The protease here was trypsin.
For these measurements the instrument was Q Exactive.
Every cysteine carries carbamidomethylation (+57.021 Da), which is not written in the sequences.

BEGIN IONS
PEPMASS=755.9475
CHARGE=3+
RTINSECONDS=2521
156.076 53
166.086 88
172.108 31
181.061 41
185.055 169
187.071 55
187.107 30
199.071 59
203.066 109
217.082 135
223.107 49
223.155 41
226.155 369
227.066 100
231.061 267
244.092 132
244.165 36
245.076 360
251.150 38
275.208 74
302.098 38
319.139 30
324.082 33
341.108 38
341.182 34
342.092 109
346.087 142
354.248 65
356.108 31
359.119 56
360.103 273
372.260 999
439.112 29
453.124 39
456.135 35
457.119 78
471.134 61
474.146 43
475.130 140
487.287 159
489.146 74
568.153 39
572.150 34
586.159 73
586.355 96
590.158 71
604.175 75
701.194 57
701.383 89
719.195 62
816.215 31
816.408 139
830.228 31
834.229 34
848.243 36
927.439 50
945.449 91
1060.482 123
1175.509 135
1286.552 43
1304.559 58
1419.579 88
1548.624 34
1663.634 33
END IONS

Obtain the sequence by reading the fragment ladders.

Converting the precursor at m/z 755.9475 (3+) to neutral mass gives 2264.821 Da.

y series, read from the C-terminus, beginning at water plus a proton (19.018):
y2 275.208: +256.190 = tentatively K + K
y3 372.260: +97.052 = P
y4 487.287: +115.027 = D
y5 586.355: +99.068 = V
y6 701.383: +115.028 = D
y7 816.408: +115.025 = D
y8 945.449: +129.041 = E
y9 1060.482: +115.033 = D
y10 1175.509: +115.027 = D
y11 1304.559: +129.050 = E
y12 1419.579: +115.020 = D
y13 1548.624: +129.045 = E
y14 1663.634: +115.010 = D
The whole peptide (MH+) lies 602.19 above the last y ion, matching a stretch of undetermined residues

Series: b; read from: N-terminus; start: a proton (1.007):
b? 244.092: +243.085 = a gap (could be D + Q, or E + N, or G + W, in either order)
b? 359.119: +115.027 = D
b? 474.146: +115.027 = D

The complement of y 1663.634 lies 129.06 from b 474.146: E

Together the steps give [gap 243.085]DDEDEDEDDEDDVDP[gap 256.190], with each open stretch written as its mass.

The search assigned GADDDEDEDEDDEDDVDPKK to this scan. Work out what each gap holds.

GAD weighs 243.086, for the gap of 243.085.
KK weighs 256.190, for the gap of 256.190.
Whole peptide: calculated 2264.820 Da, measured 2264.821.

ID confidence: 0.99
Interpreted peaks: internal AD = 187.07; internal DD-CO = 203.07; internal DE-CO = 217.08; internal PK = 226.16; internal DE-H2O = 227.07; internal DD = 231.06; b3 = 244.09; internal DE = 245.08; y2 = 275.21; internal ADD = 302.10; b4-H2O = 341.11; internal DPK = 341.18; internal DDE-H2O = 342.09; internal DDD = 346.09; y3-H2O = 354.25; b4 = 359.12; internal DDE = 360.10; y3 = 372.26; b5-H2O = 456.14; b5 = 474.15; internal DDDE = 475.13; y4 = 487.29; internal DEDE = 489.15; y5 = 586.36; y6 = 701.38; y7 = 816.41; y8-H2O = 927.44; y8 = 945.45; y9 = 1060.48; y10 = 1175.51; y11 = 1304.56; y12 = 1419.58; y13 = 1548.62; y14 = 1663.63